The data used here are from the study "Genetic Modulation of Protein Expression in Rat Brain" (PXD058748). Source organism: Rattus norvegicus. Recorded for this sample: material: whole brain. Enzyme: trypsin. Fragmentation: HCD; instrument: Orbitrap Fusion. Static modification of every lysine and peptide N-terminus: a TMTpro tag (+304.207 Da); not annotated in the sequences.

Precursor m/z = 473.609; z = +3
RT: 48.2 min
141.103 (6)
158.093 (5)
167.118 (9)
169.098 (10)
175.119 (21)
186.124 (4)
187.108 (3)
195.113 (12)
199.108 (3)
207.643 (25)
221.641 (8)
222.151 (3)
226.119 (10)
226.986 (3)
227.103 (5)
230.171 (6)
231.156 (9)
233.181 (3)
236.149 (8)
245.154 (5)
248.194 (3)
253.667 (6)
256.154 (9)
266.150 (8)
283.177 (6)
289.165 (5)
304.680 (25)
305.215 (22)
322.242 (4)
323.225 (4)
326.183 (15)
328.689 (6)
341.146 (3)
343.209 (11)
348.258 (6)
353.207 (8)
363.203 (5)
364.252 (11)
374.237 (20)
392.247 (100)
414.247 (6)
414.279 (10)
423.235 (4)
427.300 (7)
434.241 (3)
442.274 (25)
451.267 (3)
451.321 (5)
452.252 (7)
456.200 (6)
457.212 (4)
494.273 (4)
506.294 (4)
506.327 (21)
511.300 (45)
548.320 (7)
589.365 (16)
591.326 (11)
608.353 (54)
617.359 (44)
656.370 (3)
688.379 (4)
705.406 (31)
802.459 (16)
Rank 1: SPQPPPPAPAR
Est. probability: 99%
Mods: only the fixed ones; Molecular formula: C58[13C]7H104N16[15N]2O17; Calculated monoisotopic mass: 1417.8002 Da; Intensity explained: 67%; Backbone bonds with an ion: 8 of 10; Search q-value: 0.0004; From protein: Neurosecretory protein VGF (Vgf, P20156); Protein positions: 509-519; Order taken from the database: P2-Q3, P9-A10
Labelled peaks: 141.10 (internal PA-CO); 158.09 (y1-NH3); 167.12 (internal PP-CO); 169.10 (internal PA); 175.12 (y1); 195.11 (internal PP); 226.12 (internal PQ); 256.15 (y5++); 266.15 (internal PPA); 304.68 (y6++); 305.22 (tag ion); 326.18 (y3-NH3); 343.21 (y3); 353.21 (y7++); 363.20 (internal PPPA); 364.25 (a1); 392.25 (b1); 414.25 (y4); 434.24 (internal PPAPA); 494.27 (y5-NH3); 511.30 (y5); 589.37 (a3); 591.33 (y6-NH3); 608.35 (y6); 617.36 (b3); 688.38 (y7-NH3); 705.41 (y7); 802.46 (y8)